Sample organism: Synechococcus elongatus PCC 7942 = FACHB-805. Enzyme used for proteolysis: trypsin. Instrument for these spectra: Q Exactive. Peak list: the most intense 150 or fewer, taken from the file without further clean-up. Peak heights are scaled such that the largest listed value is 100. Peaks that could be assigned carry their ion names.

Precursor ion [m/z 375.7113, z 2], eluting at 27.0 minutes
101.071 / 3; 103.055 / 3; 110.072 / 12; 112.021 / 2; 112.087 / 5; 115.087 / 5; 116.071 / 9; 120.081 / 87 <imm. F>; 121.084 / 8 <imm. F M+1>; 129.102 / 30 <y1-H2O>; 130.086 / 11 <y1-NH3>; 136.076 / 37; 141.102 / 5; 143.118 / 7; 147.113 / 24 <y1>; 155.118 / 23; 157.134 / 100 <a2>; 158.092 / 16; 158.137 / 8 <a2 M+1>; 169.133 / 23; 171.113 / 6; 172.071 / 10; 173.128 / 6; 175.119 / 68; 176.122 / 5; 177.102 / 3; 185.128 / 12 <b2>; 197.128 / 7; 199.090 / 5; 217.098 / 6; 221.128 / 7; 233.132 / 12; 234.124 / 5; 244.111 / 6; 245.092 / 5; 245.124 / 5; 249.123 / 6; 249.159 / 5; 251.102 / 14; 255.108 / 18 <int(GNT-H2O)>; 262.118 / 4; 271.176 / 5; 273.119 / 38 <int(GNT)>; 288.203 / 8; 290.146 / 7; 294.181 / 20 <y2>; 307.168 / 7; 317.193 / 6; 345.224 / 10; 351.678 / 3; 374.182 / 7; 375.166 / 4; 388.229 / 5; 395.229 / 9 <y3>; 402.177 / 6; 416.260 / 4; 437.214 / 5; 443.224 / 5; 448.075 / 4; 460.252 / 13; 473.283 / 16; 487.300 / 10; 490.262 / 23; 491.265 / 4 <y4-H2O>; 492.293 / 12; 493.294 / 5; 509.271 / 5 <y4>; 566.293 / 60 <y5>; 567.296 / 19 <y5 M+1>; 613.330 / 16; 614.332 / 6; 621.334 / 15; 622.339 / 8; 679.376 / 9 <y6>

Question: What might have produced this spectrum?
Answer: ALGNTFK [0.99]

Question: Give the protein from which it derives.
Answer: Polyribonucleotide nucleotidyltransferase (pnp, Q31KE9), residues 300 to 306; it is shared, with other genes numbering 1.